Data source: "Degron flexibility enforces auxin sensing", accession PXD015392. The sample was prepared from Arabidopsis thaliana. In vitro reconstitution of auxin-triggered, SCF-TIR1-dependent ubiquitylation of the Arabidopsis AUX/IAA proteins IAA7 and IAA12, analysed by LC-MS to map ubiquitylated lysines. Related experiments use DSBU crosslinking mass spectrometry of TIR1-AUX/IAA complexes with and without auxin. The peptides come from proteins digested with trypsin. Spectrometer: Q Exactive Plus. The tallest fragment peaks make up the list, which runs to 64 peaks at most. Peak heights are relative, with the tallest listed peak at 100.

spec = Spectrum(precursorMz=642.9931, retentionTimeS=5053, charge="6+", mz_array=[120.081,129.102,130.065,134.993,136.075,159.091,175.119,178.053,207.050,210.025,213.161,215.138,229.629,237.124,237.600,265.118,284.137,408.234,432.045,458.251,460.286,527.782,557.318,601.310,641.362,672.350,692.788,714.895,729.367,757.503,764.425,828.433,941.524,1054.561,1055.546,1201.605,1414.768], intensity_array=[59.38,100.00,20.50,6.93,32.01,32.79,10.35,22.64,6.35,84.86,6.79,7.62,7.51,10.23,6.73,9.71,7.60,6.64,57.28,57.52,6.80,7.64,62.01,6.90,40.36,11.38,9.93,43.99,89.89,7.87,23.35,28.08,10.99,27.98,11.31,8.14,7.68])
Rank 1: VKPLRLLDGSSDFVLTYEDKEGDWM(+15.99)LVGDVPWR picked at isotope +1
Chance of being right: 90%
Modified residues: oxidation on M25
Molecular formula: C175H267N43O53S
Share of listed intensity explained: 58%
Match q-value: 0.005
Peak identities:
120.081 imm. F
136.075 imm. Y
159.091 imm. W
175.119 y1
213.161 int VL
215.138 int LT
229.629 y3 2+
237.124 int TY-CO
265.118 int TY
284.137 int PW
458.251 y3
557.318 y4
641.362 b12 2+
672.350 y5
714.895 b13 2+
729.367 y6
764.425 b14 2+
828.433 y7
941.524 y8